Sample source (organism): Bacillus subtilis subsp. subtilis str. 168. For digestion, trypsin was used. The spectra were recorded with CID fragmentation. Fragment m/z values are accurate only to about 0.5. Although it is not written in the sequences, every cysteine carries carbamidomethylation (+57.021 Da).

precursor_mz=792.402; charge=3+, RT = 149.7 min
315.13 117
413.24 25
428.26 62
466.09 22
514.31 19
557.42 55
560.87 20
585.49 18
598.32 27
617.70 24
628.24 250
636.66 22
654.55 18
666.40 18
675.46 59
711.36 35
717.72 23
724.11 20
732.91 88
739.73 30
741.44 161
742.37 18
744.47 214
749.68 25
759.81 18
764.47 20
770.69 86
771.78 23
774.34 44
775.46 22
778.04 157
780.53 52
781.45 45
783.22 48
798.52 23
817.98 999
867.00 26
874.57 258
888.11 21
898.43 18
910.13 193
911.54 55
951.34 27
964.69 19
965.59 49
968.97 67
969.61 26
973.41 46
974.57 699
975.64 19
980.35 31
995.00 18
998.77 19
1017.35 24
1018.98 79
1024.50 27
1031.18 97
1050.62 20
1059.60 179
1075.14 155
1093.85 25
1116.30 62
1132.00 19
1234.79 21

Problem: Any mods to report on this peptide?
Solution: The answer is yes: carbamylation on the N-terminus.

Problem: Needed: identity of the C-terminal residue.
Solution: K, that is, lysine.

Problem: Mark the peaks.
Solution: 598.32 (y6); 711.36 (y7); 973.41 (y9); 560.87 (y10++); 675.46 (y12++); 732.91 (y13++); 817.98 (y15++); 874.57 (y16++); 910.13 (y17++); 974.57 (y18++); 1031.18 (y19++); 1059.60 (y20++); 1116.30 (y21++); 744.47 (y21+++); 315.13 (b3); 428.26 (b4); 557.42 (b5); 741.44 (b7); 798.52 (b8); 911.54 (b9); 628.24 (b12++ or b6); 742.37 (b7 13C)

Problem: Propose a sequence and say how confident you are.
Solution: (+43.01)-TLGIEAIGIDDNFFDLGGHSLK
Confidence in the match: high, 90%

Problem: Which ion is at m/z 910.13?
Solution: Peak m/z 910.13 -> y17++: the last 17 residues (AIGIDDNFFDLGGHSLK), charge 2+.

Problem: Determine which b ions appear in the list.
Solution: b3, b4, b5, b7, b8 and b9.